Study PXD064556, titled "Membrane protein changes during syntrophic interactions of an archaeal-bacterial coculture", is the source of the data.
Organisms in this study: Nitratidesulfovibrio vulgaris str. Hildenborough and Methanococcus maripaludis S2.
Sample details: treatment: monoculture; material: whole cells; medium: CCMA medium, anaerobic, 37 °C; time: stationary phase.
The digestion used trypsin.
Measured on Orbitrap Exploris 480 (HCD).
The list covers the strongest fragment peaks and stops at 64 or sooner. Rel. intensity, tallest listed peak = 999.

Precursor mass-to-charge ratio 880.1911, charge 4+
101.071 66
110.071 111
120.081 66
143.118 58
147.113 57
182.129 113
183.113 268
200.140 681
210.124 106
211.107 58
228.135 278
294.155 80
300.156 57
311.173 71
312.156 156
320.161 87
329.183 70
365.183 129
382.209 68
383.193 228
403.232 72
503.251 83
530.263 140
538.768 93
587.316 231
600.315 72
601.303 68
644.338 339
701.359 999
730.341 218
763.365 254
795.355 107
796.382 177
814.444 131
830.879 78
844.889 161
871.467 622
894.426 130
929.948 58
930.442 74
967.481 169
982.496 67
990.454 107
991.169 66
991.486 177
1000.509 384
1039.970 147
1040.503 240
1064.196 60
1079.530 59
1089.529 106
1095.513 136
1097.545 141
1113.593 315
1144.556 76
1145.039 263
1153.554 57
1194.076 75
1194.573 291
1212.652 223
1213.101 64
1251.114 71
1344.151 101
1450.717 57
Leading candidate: QVTAFAPGNHAINFIDEHDEVVIEGIGGPSGQAK
Reliability: probable, 90%
Error: +2.3 ppm
Share of listed intensity explained: 70%
Bond coverage: 13 of 33
From protein: Small ribosomal subunit protein uS12 (rps12, Q6LXI4)
Position in protein: 83-116
Assigned peaks:
701.359  y8
200.140  a2
871.467  y10
1000.509  y11
644.338  y7
1113.593  y12
1194.573  b22-NH3++
228.135  b2
1145.039  b21-NH3++
587.316  y6
383.193  b4-NH3
1212.652  y13
967.481  y28+++
312.156  b3-NH3
1097.545  y32+++
530.263  b5-NH3
814.444  y9
110.071  Imm-H
210.124  b2-H2O
1344.151  b25-NH3++
538.768  b11-H2O++
320.161  int. TAF
503.251  b10-H2O++
1194.076  b22-H2O++
600.315  b6-H2O
403.232  y4
1251.114  b23-NH3++
311.173  b3-H2O
329.183  b3
601.303  b6-NH3
382.209  b4-H2O
982.496  y11-H2O
101.071  a1
120.081  Imm-F
211.107  b2-NH3
300.156  int. IEG
1153.554  b21++
147.113  y1
1450.717  y28++